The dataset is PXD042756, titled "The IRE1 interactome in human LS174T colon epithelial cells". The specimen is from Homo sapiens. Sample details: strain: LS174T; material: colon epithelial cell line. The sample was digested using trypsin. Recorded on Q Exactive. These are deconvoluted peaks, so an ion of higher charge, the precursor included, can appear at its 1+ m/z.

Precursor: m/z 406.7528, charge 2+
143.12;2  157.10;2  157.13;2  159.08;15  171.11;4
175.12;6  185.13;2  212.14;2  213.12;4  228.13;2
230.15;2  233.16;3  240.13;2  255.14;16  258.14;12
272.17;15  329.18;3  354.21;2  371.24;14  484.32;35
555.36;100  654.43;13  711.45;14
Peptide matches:
1) TGVALVPR (secure, 99%)
Formula: C36H65N11O10 | Theoretical neutral mass: 811.4916 Da | Mass error: -0.7 ppm | Explained intensity: 97% | Cleavages seen: 7 of 7 | Protein match: Serine/threonine-protein kinase/endoribonuclease IRE2 (ERN2, Q76MJ5) | Precursor neutral mass: 811.491 Da | Termini: one end was not made by the enzyme | Stretches of unproven order: none
Identified fragments:
143.12 VA-CO internal
157.10 GV internal
157.13 AL-CO internal
159.08 b(2)
171.11 VA internal
175.12 y(1)
185.13 AL internal
228.13 GVA internal
230.15 a(3)
240.13 b(3)-H2O
255.14 y(2)-NH3
258.14 b(3)
272.17 y(2)
329.18 b(4)
354.21 y(3)-NH3
371.24 y(3)
484.32 y(4)
555.36 y(5)
654.43 y(6)
711.45 y(7)